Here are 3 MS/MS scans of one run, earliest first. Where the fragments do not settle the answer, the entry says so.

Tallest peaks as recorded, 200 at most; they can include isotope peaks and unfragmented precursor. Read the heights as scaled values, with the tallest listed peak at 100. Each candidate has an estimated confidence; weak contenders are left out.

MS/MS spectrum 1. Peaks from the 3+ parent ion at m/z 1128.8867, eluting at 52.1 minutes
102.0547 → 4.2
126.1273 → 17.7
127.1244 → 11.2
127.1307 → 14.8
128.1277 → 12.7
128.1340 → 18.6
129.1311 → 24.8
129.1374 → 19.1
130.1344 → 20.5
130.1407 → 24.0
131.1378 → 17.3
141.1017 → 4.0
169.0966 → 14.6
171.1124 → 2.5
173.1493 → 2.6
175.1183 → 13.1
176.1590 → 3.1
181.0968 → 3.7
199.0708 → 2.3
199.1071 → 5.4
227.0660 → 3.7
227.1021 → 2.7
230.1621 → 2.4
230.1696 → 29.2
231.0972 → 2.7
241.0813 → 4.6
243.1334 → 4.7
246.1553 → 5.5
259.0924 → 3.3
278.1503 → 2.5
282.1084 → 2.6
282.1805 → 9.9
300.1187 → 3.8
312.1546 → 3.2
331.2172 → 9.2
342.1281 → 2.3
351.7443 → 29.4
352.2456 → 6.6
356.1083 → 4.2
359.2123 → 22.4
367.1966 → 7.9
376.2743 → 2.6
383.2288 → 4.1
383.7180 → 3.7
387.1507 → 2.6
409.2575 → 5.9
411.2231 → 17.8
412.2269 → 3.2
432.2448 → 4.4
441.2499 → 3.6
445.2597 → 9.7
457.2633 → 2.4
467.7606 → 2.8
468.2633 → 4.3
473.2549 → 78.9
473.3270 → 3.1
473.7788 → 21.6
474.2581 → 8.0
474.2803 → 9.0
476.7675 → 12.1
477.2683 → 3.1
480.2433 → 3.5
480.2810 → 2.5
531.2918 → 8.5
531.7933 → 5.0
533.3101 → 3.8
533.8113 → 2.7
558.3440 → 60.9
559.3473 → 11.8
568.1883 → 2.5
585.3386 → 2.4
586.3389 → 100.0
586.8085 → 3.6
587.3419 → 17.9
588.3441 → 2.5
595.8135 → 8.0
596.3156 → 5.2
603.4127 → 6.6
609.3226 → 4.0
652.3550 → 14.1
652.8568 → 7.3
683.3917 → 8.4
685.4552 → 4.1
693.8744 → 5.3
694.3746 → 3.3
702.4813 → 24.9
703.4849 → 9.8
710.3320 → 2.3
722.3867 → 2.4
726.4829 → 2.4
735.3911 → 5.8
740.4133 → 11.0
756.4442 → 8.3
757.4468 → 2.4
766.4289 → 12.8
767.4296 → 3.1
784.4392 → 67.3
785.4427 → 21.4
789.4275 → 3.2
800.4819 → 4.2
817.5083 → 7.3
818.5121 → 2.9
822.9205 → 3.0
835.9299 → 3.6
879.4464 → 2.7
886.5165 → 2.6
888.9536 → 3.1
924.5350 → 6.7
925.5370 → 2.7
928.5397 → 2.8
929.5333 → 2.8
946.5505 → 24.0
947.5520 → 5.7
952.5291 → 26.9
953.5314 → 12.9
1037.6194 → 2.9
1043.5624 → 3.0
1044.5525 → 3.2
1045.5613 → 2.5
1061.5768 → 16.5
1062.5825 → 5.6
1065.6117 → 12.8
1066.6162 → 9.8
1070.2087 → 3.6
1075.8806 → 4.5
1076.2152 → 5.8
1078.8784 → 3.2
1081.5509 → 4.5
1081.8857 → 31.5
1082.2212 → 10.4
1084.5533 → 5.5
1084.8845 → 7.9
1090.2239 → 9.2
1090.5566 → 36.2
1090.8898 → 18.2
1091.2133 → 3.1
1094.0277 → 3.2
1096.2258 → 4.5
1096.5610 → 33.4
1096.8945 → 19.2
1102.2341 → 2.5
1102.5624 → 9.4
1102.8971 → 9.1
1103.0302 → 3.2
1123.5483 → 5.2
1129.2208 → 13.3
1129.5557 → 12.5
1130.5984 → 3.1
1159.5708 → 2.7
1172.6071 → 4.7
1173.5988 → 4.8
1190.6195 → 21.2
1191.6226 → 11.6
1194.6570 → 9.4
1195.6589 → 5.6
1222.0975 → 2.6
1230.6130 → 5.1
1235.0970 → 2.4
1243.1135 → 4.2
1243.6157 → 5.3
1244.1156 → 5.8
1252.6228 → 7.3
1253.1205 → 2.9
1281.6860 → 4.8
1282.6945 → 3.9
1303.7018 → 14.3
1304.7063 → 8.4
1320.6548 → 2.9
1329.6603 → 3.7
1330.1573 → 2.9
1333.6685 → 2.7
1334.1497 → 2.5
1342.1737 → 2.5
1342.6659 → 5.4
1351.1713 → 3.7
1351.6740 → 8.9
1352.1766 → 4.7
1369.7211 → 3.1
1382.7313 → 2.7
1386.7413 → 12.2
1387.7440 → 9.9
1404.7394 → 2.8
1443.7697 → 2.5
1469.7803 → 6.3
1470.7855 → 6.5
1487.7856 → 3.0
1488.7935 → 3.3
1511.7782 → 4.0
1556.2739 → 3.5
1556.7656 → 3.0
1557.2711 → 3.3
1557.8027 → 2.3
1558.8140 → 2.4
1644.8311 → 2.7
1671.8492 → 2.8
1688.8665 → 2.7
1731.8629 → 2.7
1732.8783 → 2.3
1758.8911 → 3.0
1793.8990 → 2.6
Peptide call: [TMT6plex]-ENIPTPALESTESSNTT[Phospho]IEDEDVK[TMT6plex]AR
Est. probability: 0.90
Error: -0.1 ppm
Protein match: Calcium/calmodulin-dependent protein kinase II, delta (Camk2d, F6RWZ9)
Identified fragments: 102.05 imm(E), 126.13 tag reporter, 127.12 tag reporter, 127.13 tag reporter, 128.13 tag reporter, 128.13 tag reporter, 129.13 tag reporter, 129.14 tag reporter, 130.13 tag reporter, 130.14 tag reporter, 131.14 tag reporter, 141.10 int. PA-CO, 169.10 int. PA, 171.11 int. PT-CO, 175.12 y(1), 181.10 int. PT-H2O, 199.11 int. PT, 230.17 tag ion, 231.10 int. TE, 243.13 int. LE, 246.16 y(2), 282.18 int. PAL, 331.22 a(1), 351.74 y(4)(2+), 352.25 y(4)(2+) 13C, 359.21 b(1), 367.20 int. PTPA, 383.23 int. TPAL, 409.26 y(5)(2+), 411.22 int. PALE, 412.23 int. PALE 13C, 445.26 a(2), 473.25 b(2), 473.78 y(6)(2+), 474.26 b(2) 13C, 474.28 y(6)(2+) 13C, 480.28 int. PTPAL, 531.29 y(7)(2+), 531.79 y(7)(2+) 13C, 558.34 a(3), 559.35 a(3) 13C, 586.34 b(3), 586.81 y(8)-H2O(2+), 587.34 b(3) 13C, 588.34 b(3) 13C2, 595.81 y(8)(2+), 596.32 y(8)(2+) 13C, 603.41 y(3), 609.32 int. PTPALE, 652.36 y(9)(2+), 652.86 y(9)(2+) 13C, 683.39 b(4), 685.46 y(4)-NH3, 693.87 y(10)-H3PO4(2+), 694.37 y(10)-H3PO4(2+) 13C, 702.48 y(4), 703.48 y(4) 13C, 756.44 a(5), 757.45 a(5) 13C, 766.43 b(5)-H2O, 767.43 b(5)-H2O 13C, 784.44 b(5), 785.44 b(5) 13C, 800.48 y(5)-NH3, 817.51 y(5), 818.51 y(5) 13C, 924.54 a(7), 925.54 a(7) 13C, 928.54 y(6)-H2O, 946.55 y(6), 947.55 y(6) 13C, 952.53 b(7), 953.53 b(7) 13C, 1037.62 a(8), 1043.56 y(7)-H2O, 1044.55 y(7)-NH3, 1045.56 y(7)-NH3 13C, 1061.58 y(7), 1062.58 y(7) 13C, 1065.61 b(8), 1066.62 b(8) 13C, 1096.23 precursor-H3PO4(3+), 1172.61 y(8)-H2O, 1173.60 y(8)-NH3, 1190.62 y(8), 1191.62 y(8) 13C, 1194.66 b(9), 1195.66 b(9) 13C, 1281.69 b(10), 1282.69 b(10) 13C, 1303.70 y(9), 1304.71 y(9) 13C, 1351.17 y(23)-H3PO4(2+), 1351.67 y(23)-H3PO4(2+) 13C, 1352.18 y(23)-H3PO4(2+) 13C2, 1382.73 b(11), 1386.74 y(10)-H3PO4, 1387.74 y(10)-H3PO4 13C, 1487.79 y(11)-H3PO4, 1488.79 y(11)-H3PO4 13C, 1511.78 b(12), 1688.87 y(13)-H3PO4

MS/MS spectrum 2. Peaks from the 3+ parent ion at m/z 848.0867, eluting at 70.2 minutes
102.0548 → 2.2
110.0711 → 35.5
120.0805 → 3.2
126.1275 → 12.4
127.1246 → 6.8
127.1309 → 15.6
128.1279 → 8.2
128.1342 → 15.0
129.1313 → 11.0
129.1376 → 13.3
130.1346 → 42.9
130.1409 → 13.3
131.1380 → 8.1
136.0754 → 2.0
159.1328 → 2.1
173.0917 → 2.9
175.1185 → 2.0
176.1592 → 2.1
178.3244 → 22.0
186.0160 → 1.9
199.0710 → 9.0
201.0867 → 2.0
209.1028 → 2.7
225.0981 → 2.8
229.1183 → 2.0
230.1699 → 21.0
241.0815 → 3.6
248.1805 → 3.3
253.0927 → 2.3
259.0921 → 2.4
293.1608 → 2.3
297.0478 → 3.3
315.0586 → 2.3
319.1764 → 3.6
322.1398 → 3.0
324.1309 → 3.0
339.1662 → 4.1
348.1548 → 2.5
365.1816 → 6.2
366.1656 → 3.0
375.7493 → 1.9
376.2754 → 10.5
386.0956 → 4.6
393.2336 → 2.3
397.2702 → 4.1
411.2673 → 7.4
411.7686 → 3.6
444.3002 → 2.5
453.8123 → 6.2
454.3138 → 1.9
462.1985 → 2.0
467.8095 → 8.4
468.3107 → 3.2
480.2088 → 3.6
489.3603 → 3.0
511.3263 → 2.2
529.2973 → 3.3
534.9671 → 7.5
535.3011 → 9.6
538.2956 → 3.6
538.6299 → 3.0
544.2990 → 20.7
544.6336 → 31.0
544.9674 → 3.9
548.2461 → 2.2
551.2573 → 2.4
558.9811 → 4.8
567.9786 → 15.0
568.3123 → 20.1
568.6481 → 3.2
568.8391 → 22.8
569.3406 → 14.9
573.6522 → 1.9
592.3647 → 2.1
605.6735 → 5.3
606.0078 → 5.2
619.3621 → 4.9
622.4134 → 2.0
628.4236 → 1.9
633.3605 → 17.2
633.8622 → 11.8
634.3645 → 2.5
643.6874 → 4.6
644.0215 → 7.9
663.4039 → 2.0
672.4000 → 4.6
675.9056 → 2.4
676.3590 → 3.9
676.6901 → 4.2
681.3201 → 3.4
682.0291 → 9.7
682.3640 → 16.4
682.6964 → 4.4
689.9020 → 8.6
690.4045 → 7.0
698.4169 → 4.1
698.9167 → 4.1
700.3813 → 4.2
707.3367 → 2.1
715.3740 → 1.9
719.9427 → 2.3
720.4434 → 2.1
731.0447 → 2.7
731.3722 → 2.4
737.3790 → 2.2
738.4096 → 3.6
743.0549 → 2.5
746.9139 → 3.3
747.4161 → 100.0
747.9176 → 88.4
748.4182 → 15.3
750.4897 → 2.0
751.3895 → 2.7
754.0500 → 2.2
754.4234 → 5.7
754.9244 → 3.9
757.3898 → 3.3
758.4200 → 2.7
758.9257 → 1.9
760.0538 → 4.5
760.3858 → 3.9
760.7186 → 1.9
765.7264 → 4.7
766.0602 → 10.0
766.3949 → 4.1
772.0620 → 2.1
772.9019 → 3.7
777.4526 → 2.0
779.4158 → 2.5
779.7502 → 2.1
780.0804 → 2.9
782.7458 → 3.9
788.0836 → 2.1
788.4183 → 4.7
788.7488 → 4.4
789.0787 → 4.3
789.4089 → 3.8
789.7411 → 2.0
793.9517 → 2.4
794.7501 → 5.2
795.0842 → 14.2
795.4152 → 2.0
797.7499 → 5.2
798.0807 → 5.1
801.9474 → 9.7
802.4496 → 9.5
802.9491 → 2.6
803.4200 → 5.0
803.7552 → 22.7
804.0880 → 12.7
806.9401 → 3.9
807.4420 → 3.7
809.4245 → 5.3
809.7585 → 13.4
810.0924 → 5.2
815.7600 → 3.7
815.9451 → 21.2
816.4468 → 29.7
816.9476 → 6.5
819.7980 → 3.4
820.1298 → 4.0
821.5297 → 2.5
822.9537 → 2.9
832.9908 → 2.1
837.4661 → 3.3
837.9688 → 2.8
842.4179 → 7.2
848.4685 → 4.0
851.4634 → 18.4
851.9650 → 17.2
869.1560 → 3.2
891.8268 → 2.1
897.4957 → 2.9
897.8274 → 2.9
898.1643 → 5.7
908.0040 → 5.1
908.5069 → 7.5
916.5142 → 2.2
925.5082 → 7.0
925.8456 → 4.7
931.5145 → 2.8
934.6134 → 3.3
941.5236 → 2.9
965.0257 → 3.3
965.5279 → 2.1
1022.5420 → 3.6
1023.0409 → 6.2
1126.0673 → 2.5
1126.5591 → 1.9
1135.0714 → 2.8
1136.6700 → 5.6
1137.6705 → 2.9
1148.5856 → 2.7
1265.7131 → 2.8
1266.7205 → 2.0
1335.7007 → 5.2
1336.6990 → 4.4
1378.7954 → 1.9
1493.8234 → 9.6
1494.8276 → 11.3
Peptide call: [TMT6plex]-YK[TMT6plex]AISEELDHALNDM[Oxidation]TSM
Est. probability: 0.55
Other possibilities: none of these (confidence 0.45)
Identified fragments: 102.05 imm(E), 110.07 imm(H), 126.13 tag reporter, 127.12 tag reporter, 127.13 tag reporter, 128.13 tag reporter, 128.13 tag reporter, 129.13 tag reporter, 129.14 tag reporter, 130.13 tag reporter, 130.14 tag reporter, 131.14 tag reporter, 136.08 imm(Y), 230.17 tag ion, 375.75 b(2)(2+), 393.23 b(1), 411.27 b(3)(2+), 411.77 b(3)(2+) 13C, 467.81 b(4)(2+), 468.31 b(4)(2+) 13C, 511.33 b(5)(2+), 750.49 b(2), 754.42 b(9)(2+), 754.92 b(9)(2+) 13C, 821.53 b(3), 822.95 b(10)(2+), 842.42 precursor-NH3(3+), 934.61 b(4)

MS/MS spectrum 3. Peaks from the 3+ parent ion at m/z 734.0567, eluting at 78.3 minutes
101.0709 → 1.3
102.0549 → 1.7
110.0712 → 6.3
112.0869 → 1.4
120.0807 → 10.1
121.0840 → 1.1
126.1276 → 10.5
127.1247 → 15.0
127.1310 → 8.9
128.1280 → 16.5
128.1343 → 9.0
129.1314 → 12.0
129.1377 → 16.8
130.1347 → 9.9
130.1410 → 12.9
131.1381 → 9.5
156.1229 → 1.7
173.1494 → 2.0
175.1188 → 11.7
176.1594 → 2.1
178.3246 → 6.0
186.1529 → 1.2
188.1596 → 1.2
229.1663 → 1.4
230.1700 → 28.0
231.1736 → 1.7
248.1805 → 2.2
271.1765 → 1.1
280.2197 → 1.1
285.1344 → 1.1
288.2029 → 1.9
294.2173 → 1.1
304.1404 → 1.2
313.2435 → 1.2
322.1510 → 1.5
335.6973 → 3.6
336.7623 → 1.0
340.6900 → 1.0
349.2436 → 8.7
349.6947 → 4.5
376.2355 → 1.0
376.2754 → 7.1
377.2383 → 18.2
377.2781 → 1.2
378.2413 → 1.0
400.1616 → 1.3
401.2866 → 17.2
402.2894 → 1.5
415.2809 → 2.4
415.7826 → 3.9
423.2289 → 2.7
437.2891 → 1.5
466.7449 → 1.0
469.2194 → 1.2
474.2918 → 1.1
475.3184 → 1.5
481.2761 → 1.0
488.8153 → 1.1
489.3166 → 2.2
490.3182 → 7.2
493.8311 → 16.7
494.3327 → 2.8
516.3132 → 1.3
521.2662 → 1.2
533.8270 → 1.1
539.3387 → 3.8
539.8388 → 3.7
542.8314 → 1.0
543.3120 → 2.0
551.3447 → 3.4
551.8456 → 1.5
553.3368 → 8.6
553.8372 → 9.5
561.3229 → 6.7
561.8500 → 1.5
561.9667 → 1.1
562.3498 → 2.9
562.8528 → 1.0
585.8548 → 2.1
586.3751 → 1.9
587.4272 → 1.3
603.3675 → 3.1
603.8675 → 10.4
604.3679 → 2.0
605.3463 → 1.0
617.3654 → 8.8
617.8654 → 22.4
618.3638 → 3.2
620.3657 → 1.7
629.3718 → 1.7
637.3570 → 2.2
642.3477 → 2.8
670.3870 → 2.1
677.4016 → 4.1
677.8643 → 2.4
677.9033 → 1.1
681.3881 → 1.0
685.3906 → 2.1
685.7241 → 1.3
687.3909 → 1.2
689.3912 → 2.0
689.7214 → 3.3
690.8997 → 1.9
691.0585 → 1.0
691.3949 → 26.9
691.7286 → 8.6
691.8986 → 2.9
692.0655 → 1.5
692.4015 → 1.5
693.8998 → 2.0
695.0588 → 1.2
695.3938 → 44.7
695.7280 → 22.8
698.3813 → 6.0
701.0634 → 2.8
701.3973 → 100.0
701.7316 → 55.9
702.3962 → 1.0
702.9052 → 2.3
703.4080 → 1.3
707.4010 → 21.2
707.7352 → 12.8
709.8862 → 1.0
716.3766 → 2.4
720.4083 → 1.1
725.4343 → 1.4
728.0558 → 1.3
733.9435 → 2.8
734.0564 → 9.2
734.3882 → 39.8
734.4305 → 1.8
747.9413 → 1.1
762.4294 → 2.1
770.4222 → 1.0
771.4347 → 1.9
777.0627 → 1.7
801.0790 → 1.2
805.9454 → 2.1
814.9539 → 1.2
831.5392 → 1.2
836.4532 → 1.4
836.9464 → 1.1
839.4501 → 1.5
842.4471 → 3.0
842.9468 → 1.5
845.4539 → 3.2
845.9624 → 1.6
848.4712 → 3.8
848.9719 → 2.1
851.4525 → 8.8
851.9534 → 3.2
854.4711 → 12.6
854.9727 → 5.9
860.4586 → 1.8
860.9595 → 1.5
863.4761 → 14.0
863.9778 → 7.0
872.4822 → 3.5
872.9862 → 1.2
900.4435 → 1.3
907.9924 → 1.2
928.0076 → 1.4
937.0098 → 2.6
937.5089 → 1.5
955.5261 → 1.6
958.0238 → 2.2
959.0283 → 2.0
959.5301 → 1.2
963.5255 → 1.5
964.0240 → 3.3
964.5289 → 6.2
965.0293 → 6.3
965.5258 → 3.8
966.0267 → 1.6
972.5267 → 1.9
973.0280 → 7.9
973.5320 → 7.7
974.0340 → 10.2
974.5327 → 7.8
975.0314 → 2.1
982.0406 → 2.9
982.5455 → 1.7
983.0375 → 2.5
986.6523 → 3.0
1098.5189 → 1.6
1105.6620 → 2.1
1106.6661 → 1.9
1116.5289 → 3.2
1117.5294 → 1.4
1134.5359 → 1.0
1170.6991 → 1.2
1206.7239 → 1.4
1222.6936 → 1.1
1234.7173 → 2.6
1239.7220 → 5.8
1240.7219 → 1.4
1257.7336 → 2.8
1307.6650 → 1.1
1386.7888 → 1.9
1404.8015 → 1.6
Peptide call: [TMT6plex]-FPSHFSS[Phospho]DLK[TMT6plex]DLLR
Est. probability: 0.90
Other possibilities: [TMT6plex]-FPSHFS[Phospho]SDLK[TMT6plex]DLLR (confidence 0.10)
The site of the modification is ambiguous.
Error: -0.6 ppm
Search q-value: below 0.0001
Identified fragments under the best match: 110.07 imm(H), 112.09 imm(R-NH3), 120.08 imm(F), 121.08 imm(F) 13C, 126.13 tag reporter, 127.12 tag reporter, 127.13 tag reporter, 128.13 tag reporter, 128.13 tag reporter, 129.13 tag reporter, 129.14 tag reporter, 130.13 tag reporter, 130.14 tag reporter, 131.14 tag reporter, 175.12 y(1), 230.17 tag ion, 231.17 tag ion 13C, 271.18 y(2)-NH3, 285.13 int. HF, 288.20 y(2), 304.14 int. PSH-H2O, 322.15 int. PSH, 340.69 b(4)-H2O(2+), 349.24 a(1), 349.69 b(4)(2+), 377.24 b(1), 378.24 b(1) 13C, 401.29 y(3), 402.29 y(3) 13C, 423.23 b(5)(2+), 437.29 y(5)(2+), 466.74 b(6)(2+), 469.22 int. PSHF, 474.29 b(2), 493.83 y(6)(2+), 494.33 y(6)(2+) 13C, 516.31 y(4), 542.83 y(7)-NH3(2+), 543.31 b(3)-H2O, 551.34 y(7)(2+), 551.85 y(7)(2+) 13C, 561.32 b(3), 585.85 y(8)-H3PO4(2+), 586.38 int. DLK[TMT6plex], 629.37 y(9)-H3PO4(2+), 670.39 a(4), 698.38 b(4), 701.40 precursor-H3PO4(3+), 701.73 precursor-H3PO4(3+) 13C, 702.91 y(10)-H3PO4(2+), 703.41 y(10)-H3PO4(2+) 13C, 728.06 precursor-H2O(3+), 734.06 precursor(3+), 771.43 y(11)-H3PO4(2+), 814.95 y(12)-H3PO4(2+), 845.45 b(5), 851.45 b(11)-H3PO4(2+), 851.95 b(11)-H3PO4(2+) 13C, 863.48 y(13)-H3PO4(2+), 863.98 y(13)-H3PO4(2+) 13C, 900.44 b(11)(2+), 907.99 b(12)-H3PO4(2+), 964.53 b(13)-H3PO4(2+), 965.03 b(13)-H3PO4(2+) 13C, 965.53 b(13)-H3PO4(2+) 13C2, 966.03 b(13)-H3PO4(2+) 13C3, 986.65 y(6), 1116.53 b(8)-H3PO4, 1117.53 b(8)-H3PO4 13C, 1170.70 y(8)-H3PO4, 1257.73 y(9)-H3PO4, 1404.80 y(10)-H3PO4

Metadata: Origin (species): Mus musculus. Recorded for this sample: strain: C57BL/6J; material: quadriceps muscle; extract: TiO2 phosphopeptide enrichment (acetyl-lysine flow-through); sex: female; mixed groups: young, aged, aged + Corylin, pooled reference. Enzymatic digestion was performed using trypsin. These spectra were measured on Orbitrap Fusion Lumos.